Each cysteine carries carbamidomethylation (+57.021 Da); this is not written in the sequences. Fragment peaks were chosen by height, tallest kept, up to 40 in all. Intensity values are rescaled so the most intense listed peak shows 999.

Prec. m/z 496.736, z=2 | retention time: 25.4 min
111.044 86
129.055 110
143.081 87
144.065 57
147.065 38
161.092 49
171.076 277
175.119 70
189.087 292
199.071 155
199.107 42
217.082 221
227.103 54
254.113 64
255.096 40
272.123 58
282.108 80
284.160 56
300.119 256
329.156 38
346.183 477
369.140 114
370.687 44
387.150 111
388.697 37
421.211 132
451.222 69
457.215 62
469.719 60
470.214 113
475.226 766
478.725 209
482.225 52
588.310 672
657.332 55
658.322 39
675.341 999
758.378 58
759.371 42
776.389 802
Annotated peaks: y1 175.119, y3 346.183, y4 475.226, y5 588.310, y6 675.341, y7 776.389, y7++ 388.697, b2 217.082, y3-NH3 329.156, y4-H2O 457.215, y6-H2O 657.332, y6-NH3 658.322, y7-H2O 758.378, b2-H2O 199.071, b3-H2O 300.119, b4-H2O 387.150, a2 189.087
Rank 1: N(deam)TTSLEGNR [secure]
Modifications: deamidation on N1
Calculated monoisotopic mass: 991.4571 Da
Share of listed intensity explained: 73%
From protein: Sex comb on midleg-like protein 4 (SCML4, Q8N228)
Location: 315-323
Taxon: Homo sapiens
Measured neutral mass: 991.457 Da
Order taken from the database: N1-T2, G7-N8

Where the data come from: This sample is of Homo sapiens origin. Enzymatic digestion was performed using trypsin. Peptide fragmentation: HCD.